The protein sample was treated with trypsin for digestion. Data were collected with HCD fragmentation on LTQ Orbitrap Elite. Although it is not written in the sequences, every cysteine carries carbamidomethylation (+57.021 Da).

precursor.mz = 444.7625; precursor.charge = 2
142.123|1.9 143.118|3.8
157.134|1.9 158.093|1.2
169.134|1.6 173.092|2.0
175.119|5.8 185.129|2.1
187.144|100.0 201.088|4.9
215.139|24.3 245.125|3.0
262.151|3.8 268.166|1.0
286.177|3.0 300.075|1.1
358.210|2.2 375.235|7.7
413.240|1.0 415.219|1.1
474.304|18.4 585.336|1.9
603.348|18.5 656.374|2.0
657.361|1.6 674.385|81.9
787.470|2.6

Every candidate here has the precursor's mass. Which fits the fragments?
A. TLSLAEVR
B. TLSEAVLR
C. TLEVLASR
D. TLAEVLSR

D, TLAEVLSR.

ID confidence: confident
Labelled peaks:
- internal LA-CO, 157.134
- y1-NH3, 158.093
- internal AE-CO, 173.092
- y1, 175.119
- internal LA, 185.129
- a2, 187.144
- internal AE, 201.088
- b2, 215.139
- y2-NH3, 245.125
- y2, 262.151
- b3-H2O, 268.166
- b3, 286.177
- y3-NH3, 358.210
- y3, 375.235
- internal LAEV, 413.240
- b4, 415.219
- y4, 474.304
- y5-H2O, 585.336
- y5, 603.348
- y6-H2O, 656.374
- y6-NH3, 657.361
- y6, 674.385
- y7, 787.470